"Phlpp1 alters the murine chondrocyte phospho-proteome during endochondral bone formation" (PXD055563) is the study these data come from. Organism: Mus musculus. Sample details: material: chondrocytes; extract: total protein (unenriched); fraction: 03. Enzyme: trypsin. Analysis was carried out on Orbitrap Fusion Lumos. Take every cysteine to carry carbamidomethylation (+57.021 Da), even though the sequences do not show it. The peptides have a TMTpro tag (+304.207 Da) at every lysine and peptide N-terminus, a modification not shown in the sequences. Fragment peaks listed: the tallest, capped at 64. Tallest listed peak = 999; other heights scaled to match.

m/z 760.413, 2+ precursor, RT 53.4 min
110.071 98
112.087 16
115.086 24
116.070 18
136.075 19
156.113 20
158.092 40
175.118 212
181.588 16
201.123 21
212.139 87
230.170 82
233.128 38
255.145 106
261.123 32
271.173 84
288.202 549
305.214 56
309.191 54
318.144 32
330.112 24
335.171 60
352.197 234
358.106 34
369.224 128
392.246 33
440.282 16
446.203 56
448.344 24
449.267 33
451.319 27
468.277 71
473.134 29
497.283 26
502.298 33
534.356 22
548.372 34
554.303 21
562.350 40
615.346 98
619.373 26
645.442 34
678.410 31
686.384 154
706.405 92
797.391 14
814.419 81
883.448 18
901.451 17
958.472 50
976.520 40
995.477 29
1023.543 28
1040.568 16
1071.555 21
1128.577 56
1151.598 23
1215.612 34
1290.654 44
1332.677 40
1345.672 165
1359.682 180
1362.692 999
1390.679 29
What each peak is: 175.118 (y(1)+ +R), 369.224 (y(3)+ +PP), 497.283 (y(4)+ +Q), 554.303 (y(5)+ +G), 814.419 (y(7)+ +PY), 901.451 (y(8)+ +S), 958.472 (y(9)+ +G), 1071.555 (y(10)+ +L), 1128.577 (y(11)+ +G), 392.246 (b(1)+ +S), 449.267 (b(2)+ +G), 562.350 (b(3)+ +L), 619.373 (b(4)+ +G), 706.405 (b(5)+ +S), 1023.543 (b(8)+ +PYG), 1151.598 (b(9)+ +Q), 158.092 (y(1)-NH3+), 255.145 (y(2)-NH3+), 352.197 (y(3)-NH3+), 797.391 (y(7)-NH3+), 883.448 (y(8)-H2O+), 534.356 (a(3)+), 678.410 (a(5)+), 318.144 (int PYG), 446.203 (int PYGQ), 112.087 (imm. R-NH3), 136.075 (imm. Y), 305.214 (tag ion)
Sequence: SGLGSPYGQPPR (prob. 99%)
Mods: only the fixed ones
Chemical formula: C61[13C]7H107N17[15N]2O20
Calculated mass: 1518.8115 Da
Cleavages seen: 9 of 11
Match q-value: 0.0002
Protein: PDZ and LIM domain protein 4 (Pdlim4, P70271)
Position in protein: 130-141